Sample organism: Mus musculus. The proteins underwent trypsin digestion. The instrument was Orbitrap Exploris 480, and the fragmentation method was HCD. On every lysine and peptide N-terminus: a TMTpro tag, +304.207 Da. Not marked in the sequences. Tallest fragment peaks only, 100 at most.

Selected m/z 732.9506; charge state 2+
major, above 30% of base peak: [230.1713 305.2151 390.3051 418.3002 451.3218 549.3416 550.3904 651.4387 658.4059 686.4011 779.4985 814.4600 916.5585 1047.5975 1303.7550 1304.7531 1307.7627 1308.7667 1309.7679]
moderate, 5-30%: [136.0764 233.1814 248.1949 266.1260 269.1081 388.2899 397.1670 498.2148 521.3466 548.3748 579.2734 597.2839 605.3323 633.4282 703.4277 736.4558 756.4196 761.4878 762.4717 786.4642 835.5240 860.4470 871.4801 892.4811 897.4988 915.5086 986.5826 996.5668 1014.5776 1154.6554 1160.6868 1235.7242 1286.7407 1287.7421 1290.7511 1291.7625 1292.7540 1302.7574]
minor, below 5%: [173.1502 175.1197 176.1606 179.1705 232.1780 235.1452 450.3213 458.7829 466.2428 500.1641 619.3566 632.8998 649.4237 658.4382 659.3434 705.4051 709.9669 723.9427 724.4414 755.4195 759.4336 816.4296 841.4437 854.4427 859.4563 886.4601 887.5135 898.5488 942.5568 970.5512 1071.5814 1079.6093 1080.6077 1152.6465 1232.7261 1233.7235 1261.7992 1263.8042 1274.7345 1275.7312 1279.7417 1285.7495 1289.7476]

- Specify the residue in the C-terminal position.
  That is lysine (K).

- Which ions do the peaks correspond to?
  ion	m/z
y1 +K	451.32
y2 +V	550.39
y3 +T	651.44
y4 +Q	779.50
y5 +H	916.56
y5(2+)	458.78
y6 +M	1047.60
b1 +I	418.30
b2 +M	549.34
b3 +H	686.40
b4 +Q	814.46
b5 +T	915.51
b6 +V	1014.58
y3-H2O	633.43
y4-H2O	761.49
y4-NH3	762.47
y5-H2O	898.55
b5-H2O	897.50
b6-H2O	996.57
a1	390.31
a2	521.35
a3	658.41
a4	786.46
a5	887.51
a6	986.58
prec-H2O(2+)	723.94
prec-NH3(2+)	724.44
internal-HQ	266.13
internal-MH	269.11
internal-MHQ	397.17
internal-HQTV	466.24
internal-MHQT	498.21
whole tag	305.22

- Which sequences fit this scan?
  1) IMHQTVK 99%

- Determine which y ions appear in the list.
  y1, y2, y3, y4, y5 and y6.